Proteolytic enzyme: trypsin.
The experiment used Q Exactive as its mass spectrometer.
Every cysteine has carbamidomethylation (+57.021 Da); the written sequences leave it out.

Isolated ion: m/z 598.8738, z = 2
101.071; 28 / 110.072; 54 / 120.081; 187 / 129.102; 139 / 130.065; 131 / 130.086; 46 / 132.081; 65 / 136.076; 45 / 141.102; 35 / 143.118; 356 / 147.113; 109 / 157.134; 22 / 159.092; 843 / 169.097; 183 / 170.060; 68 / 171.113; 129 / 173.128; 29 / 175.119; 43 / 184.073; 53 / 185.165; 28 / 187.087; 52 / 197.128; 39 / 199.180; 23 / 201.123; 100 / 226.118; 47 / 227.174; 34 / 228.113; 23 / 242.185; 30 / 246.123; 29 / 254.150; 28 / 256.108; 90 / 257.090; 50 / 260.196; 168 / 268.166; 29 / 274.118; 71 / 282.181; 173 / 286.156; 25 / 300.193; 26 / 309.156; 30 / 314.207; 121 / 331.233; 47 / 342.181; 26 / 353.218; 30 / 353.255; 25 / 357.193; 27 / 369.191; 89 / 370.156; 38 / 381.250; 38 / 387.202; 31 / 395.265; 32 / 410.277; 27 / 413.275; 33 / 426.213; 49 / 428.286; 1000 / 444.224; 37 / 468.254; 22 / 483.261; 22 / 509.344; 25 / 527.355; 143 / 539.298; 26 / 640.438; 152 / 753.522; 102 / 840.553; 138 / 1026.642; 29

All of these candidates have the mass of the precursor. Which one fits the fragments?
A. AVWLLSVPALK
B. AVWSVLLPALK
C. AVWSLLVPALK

Answer: C (AVWSLLVPALK). A count of matched b and y ions gives 9 for A, 10 for B and 12 for C.

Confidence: 99%
Assignments: y1-H2O (129.102); y1-NH3 (130.086); internal PA-CO (141.102); a2 (143.118); y1 (147.113); imm(W) (159.092); internal PA (169.097); b2 (171.113); internal SL-CO (173.128); internal VP (197.128); internal LL-CO (199.180); internal SL (201.123); internal LL (227.174); y2-H2O (242.185); internal WS-CO (246.123); internal WS-H2O (256.108); y2 (260.196); internal VPA (268.166); internal WS (274.118); internal PAL (282.181); internal VW (286.156); y3-NH3 (314.207); y3 (331.233); b3 (357.193); internal WSL-H2O (369.191); internal LVPA (381.250); internal WSL (387.202); y4-H2O (410.277); internal SLLV (413.275); b4-H2O (426.213); y4 (428.286); b4 (444.224); y5 (527.355); b5-H2O (539.298); y6 (640.438); y7 (753.522); y8 (840.553); y9 (1026.642)